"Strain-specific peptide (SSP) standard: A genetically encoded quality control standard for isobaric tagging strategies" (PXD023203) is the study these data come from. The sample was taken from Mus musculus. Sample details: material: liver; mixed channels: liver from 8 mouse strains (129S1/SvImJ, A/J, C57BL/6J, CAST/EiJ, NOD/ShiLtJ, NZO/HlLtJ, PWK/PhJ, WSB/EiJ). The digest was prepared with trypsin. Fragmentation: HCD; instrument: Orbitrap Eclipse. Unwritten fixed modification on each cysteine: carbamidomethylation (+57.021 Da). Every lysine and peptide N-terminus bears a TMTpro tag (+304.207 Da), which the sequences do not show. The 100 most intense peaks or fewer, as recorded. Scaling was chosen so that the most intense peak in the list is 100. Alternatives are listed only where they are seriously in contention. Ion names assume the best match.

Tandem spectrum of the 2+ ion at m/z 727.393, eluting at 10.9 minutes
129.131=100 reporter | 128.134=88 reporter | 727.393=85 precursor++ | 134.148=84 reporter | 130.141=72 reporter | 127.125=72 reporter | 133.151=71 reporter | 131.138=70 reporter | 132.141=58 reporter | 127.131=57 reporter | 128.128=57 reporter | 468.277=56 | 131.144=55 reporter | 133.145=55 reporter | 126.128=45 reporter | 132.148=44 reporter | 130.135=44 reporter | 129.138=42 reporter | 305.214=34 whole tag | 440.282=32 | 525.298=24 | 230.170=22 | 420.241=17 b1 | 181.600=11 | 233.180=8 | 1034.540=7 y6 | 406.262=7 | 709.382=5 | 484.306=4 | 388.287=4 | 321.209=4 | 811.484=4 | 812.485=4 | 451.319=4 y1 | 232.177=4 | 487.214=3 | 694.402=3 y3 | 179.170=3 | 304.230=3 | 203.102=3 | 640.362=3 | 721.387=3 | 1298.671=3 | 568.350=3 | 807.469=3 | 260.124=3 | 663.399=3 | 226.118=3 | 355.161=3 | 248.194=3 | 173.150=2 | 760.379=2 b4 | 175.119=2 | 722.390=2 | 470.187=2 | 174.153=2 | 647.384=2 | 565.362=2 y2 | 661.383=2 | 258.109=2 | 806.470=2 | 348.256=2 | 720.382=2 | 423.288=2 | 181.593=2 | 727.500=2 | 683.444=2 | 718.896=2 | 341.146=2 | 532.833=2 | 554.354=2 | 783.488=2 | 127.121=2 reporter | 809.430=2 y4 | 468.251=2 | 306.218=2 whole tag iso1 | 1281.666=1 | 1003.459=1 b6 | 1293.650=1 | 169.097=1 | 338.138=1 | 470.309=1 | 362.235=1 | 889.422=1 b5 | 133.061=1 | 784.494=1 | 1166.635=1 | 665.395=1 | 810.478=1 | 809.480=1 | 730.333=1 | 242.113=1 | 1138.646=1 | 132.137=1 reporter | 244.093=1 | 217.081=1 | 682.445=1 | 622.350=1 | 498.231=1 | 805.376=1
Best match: DPQDENK, fairly confident
Bonds covered: 5 of 6 | Observed mass: 1452.771 Da